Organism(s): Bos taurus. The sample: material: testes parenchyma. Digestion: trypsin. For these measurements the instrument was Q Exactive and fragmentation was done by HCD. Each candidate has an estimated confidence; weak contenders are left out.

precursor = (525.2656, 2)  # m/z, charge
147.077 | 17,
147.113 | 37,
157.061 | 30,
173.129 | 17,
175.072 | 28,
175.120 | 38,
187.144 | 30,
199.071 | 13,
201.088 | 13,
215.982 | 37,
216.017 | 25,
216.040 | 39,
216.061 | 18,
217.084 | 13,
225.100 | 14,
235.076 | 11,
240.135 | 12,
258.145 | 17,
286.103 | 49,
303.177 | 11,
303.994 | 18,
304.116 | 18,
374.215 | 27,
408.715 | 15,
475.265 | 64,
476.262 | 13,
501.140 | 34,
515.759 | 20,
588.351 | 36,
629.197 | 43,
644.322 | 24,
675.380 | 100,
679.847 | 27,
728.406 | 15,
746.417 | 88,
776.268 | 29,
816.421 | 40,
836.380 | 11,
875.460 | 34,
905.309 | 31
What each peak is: y6 at 675.380; y7 at 746.417; y4 at 475.265; b3-H2O at 286.103; y1 at 175.120; y5 at 588.351; y8 at 875.460; b2-H2O at 157.061; b2 at 175.072; y3 at 374.215; b3 at 304.116; a2 at 147.077; y7-H2O at 728.406; internal-SE at 217.084; internal-EA at 201.088; internal-SE-H2O at 199.071; y2 at 303.177
Best match: SSEASLTAQR
Confidence: firm, 99%
Other contenders: none in contention
Elemental formula: C41H72N14O18
Monoisotopic mass: 1048.5149 Da
Cleavages seen: 8 of 9
Protein match: BRCA1-associated protein (BRAP, A0AAA9RVS2)
Residues: 93-102
Order not shown by the fragments: none